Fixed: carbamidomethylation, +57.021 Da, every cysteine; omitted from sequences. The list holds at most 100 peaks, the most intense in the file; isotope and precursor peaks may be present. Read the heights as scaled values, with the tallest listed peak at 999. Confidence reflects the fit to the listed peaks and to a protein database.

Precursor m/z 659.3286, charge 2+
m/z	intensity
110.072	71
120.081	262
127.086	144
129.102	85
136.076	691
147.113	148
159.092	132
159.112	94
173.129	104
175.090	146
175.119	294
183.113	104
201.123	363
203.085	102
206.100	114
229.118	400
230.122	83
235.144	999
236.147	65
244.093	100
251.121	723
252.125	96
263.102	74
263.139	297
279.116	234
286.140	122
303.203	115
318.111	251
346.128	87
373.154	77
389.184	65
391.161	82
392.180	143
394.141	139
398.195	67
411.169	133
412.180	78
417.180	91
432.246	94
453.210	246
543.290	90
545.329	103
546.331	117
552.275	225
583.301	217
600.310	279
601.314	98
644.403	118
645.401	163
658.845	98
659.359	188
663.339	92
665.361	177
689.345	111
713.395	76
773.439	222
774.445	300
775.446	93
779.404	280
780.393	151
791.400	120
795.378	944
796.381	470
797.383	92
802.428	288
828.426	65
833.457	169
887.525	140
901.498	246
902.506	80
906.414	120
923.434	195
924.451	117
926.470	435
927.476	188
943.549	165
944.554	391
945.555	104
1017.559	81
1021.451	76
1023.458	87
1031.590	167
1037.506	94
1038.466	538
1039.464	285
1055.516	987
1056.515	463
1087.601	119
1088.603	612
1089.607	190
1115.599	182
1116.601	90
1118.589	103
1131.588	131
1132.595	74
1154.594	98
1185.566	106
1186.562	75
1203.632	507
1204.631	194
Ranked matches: {"YVEFNLVYDR": "99%"}
Error: +1.9 ppm
Share of listed intensity explained: 30%
Bonds covered: 8 of 9
Explained peaks: y1 at 175.119, y3 at 453.210, y4 at 552.275, y5 at 665.361, y6 at 779.404, y7 at 926.470, y8 at 1055.516, y9 at 1154.594, b2 at 263.139, b3 at 392.180, y8-H2O at 1037.506, a2 at 235.144, int(EFN-H2O) at 373.154, int(EFN) at 391.161, immonium F at 120.081, immonium Y at 136.076, a2 iso1 at 236.147, y7 iso1 at 927.476, y8 iso1 at 1056.515
Likely interfering peptide: LDGSGLEVLEGVK/2 at m/z 658.36, with y1 at 147.113, b2 at 229.118, b3 at 286.140, y3 at 303.203, y4 at 432.246, y5 at 545.329, y7 at 773.439, y9 at 943.549, y11 at 1087.601

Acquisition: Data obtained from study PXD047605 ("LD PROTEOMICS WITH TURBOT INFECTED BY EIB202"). The sample originates from Scophthalmus maximus. Digestion was done with trypsin. Fragmentation: HCD; instrument: Q Exactive HF.